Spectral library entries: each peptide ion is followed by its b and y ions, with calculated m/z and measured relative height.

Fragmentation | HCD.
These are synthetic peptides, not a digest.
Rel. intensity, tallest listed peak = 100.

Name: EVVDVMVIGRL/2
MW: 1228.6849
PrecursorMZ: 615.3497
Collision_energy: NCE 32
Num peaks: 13
132.102 28 y1+
229.118 72 b2+
288.203 6 y2+
328.187 13 b3+
345.224 46 y3+
443.214 32 b4+
458.309 58 y4+
542.282 8 b5+
557.377 55 y5+
688.417 100 y6+
787.486 29 y7+
902.513 46 y8+
1001.581 26 y9+

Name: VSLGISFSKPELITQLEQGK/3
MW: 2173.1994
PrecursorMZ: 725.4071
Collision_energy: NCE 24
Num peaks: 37
147.113 4 y1+
187.108 16 b2+
204.134 6 y2+
300.192 2 b3+
332.193 5 y3+
351.693 1 y6++
357.213 17 b4+
402.217 9 y7++
458.759 3 y8++
461.235 10 y4+
470.297 18 b5+
557.329 4 b6+
573.314 3 b11++
574.320 11 y5+
628.348 11 y11++
629.856 8 b12++
686.398 8 b13++
692.396 8 y12++
702.378 11 y6+
704.398 6 b7+
735.912 13 y13++
736.922 6 b14++
791.430 4 b8+
800.951 4 b15++
803.426 28 y7+
809.446 23 y14++
852.962 100 y15++
857.493 4 b16++
909.504 19 y16++
916.510 14 y8+
938.015 54 y17++
986.044 3 b18++
994.557 36 y18++
1038.073 14 y19++
1255.689 5 y11+
1258.704 3 b12+
1371.788 2 b13+

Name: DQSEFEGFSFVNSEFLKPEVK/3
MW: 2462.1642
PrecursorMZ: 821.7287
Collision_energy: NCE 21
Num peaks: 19
147.113 2 y1+
244.093 62 b2+
246.181 4 y2+
331.125 10 b3+
460.167 16 b4+
472.277 7 y4+
595.824 4 y10++
600.372 3 y5+
607.236 4 b5+
718.893 6 y12++
736.278 6 b6+
762.409 20 y13++
835.943 16 y14++
864.454 58 y15++
928.975 42 y16++
1002.509 61 y17++
1067.031 24 y18++
1110.547 100 y19++
1190.642 4 y10+

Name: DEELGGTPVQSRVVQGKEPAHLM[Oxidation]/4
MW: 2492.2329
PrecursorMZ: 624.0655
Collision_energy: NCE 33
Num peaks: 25
166.053 69 y1+
245.077 78 b2+
279.137 14 y2+
374.119 56 b3+
416.196 6 y3+
449.726 3 y8++
487.203 5 b4+
563.290 4 y10++
565.638 3 y15+++
584.286 19 y5+
597.989 100 y16+++
631.672 14 y17+++
650.679 10 y18+++
669.676 41 b19+++
669.686 41 y19+++
707.381 14 y20+++
713.329 7 y6+
734.390 10 y13++
798.405 22 b15++
798.420 22 y14++
847.954 13 y15++
896.480 70 y16++
898.445 8 y8+
1004.026 13 y19++
1026.504 4 y9+

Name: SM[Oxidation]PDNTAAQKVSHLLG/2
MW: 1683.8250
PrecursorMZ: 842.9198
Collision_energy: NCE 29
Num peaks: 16
235.075 37 b2+
439.266 10 y4+
526.298 11 y5+
692.320 13 b13++
725.886 100 y14++
748.862 16 b14++
753.462 7 y7+
799.404 5 y15++
805.404 14 b15++
881.520 6 y8+
952.557 19 y9+
1023.595 16 y10+
1124.642 8 y11+
1159.541 8 b11+
1238.685 11 y12+
1450.765 36 y14+

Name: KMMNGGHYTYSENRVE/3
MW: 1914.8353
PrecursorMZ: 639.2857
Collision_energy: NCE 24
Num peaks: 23
148.060 33 y1+
260.143 6 b2+
378.668 53 b7++
448.709 4 y7++
460.199 53 b8++
510.723 69 b9++
517.273 22 y4+
580.765 16 y9++
592.255 22 b10++
619.269 11 b6+
635.771 9 b11++
646.315 20 y5+
649.294 6 y10++
700.292 6 b12++
706.315 9 y12++
733.348 72 y6+
756.328 46 b7+
763.337 18 y13++
828.857 65 y14++
894.377 100 y15++
896.411 64 y7+
997.458 52 y8+
1160.522 14 y9+

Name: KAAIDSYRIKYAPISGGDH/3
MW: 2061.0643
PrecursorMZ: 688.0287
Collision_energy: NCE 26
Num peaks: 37
156.077 82 y1+
200.139 17 b2+
271.104 12 y2+
271.176 11 b3+
328.125 6 y3+
341.661 16 y7++
377.180 3 y8++
384.261 11 b4+
385.147 14 y4+
453.246 6 b8++
472.179 29 y5+
499.287 16 b5+
509.788 3 b9++
522.759 2 y10++
573.835 23 b10++
585.263 3 y6+
655.367 11 b11++
657.352 2 y12++
690.885 52 b12++
738.883 5 y13++
739.412 5 b13++
753.353 15 y8+
782.399 37 y14++
795.954 12 b14++
839.470 5 b15++
839.913 51 y15++
867.981 2 b16++
896.455 38 y16++
916.416 15 y9+
931.973 88 y17++
954.005 55 b18++
967.492 100 y18++
1018.568 5 b9+
1044.511 2 y10+
1146.663 2 b10+
1309.726 2 b11+
1380.763 3 b12+

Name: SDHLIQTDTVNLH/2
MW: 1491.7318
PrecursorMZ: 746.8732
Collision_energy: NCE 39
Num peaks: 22
156.077 88 y1+
203.066 1 b2+
269.161 12 y2+
340.125 100 b3+
347.680 1 b6++
383.204 12 y3+
453.209 39 b4+
482.272 2 y4+
506.241 1 b9++
566.293 13 b5+
583.320 3 y5+
694.352 4 b6+
698.347 1 y6+
795.400 1 b7+
799.394 1 y7+
910.427 3 b8+
927.453 1 y8+
1011.474 1 b9+
1040.537 1 y9+
1110.543 1 b10+
1153.621 1 y10+
1224.585 1 b11+

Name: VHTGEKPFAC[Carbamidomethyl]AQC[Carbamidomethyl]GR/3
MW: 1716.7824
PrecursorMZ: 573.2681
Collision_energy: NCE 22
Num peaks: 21
237.135 34 b2+
296.137 1 y5++
338.182 6 b3+
376.152 2 y6++
392.171 1 y3+
448.735 1 b8++
484.253 2 b9++
520.230 2 y4+
533.732 3 y9++
564.269 11 b10++
591.267 3 y5+
597.779 2 y10++
599.787 1 b11++
662.300 2 y11++
690.811 18 y12++
741.335 100 y13++
751.297 3 y6+
822.335 2 y7+
967.500 1 b9+
969.403 1 y8+
1066.456 4 y9+

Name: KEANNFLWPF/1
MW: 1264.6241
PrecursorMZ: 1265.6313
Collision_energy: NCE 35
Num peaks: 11
166.086 3 y1+
258.145 15 b2+
263.139 32 y2+
329.182 14 b3+
443.225 24 b4+
449.218 17 y3+
557.268 28 b5+
704.336 66 b6+
817.420 100 b7+
1003.500 86 b8+
1100.552 7 b9+